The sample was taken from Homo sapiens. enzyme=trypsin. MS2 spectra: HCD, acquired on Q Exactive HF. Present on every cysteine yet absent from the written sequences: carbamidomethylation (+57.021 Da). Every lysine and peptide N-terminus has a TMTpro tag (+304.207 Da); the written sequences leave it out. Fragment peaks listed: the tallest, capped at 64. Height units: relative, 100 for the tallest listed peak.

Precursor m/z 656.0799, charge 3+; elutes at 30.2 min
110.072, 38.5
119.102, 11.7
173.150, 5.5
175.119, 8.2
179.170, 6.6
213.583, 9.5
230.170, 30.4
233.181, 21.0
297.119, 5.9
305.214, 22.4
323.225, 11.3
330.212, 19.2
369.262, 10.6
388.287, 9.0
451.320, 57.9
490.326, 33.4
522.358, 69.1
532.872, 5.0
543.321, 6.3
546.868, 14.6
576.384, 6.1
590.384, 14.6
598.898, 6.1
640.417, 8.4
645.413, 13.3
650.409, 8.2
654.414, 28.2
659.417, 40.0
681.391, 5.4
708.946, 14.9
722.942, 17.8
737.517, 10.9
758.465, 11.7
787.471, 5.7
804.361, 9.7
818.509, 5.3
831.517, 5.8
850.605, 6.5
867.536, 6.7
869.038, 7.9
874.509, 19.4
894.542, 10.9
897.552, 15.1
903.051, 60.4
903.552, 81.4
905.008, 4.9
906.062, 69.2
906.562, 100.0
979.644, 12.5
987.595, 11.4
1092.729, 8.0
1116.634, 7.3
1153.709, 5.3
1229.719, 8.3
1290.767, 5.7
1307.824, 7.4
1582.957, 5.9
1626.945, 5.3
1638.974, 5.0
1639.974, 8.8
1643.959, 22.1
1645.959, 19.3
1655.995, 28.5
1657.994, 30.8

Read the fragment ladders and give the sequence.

Precursor m/z 656.0799 at 3+ works out to 1965.218 Da neutral mass.

Stepping through the y ions from the C-terminus, beginning from water plus a proton (19.018):
y1 451.320: +432.302 = K(+304.21)
y2 522.358: +71.038 = A
y3 659.417: +137.059 = H
y4 787.471: +128.054 = Q
y5 874.509: +87.038 = S
y6 987.595: +113.086 = L/I
y7 1116.634: +129.039 = E
y8 1229.719: +113.085 = L/I
MH+ exceeds the last y ion by 736.51, corresponding to K(+304.21) with the terminal +304.21

b fragments, read from the N-terminus, starting with one proton (1.007):
b1 737.517: +736.510 = K(+304.21) with the terminal +304.21
b2 850.605: +113.088 = L/I
b3 979.644: +129.039 = E
b4 1092.729: +113.085 = L/I
b6 1307.824: +215.095 = maybe N + T, or Q + S; order not shown
MH+ - H2O - last b ion: 640.39 = a gap, left open

Answer: the peptide is KIEISQHAK, with calculated mass 1965.219 Da. Caveat: nothing in these steps tells L from I.

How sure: 0.99
Peak annotations: 110.072 (H immonium), 305.214 (tag ion), 330.212 (y3^2+), 369.262 (b1^2+), 451.320 (y1), 490.326 (b3^2+), 522.358 (y2), 546.868 (b4^2+), 590.384 (b5^2+), 645.413 (b6-H2O^2+), 650.409 (p-NH3^3+), 654.414 (b6^2+), 659.417 (y3), 722.942 (b7^2+), 737.517 (b1), 758.465 (b8^2+), 787.471 (y4), 850.605 (b2), 874.509 (y5), 979.644 (b3), 987.595 (y6), 1092.729 (b4), 1116.634 (y7), 1229.719 (y8), 1307.824 (b6)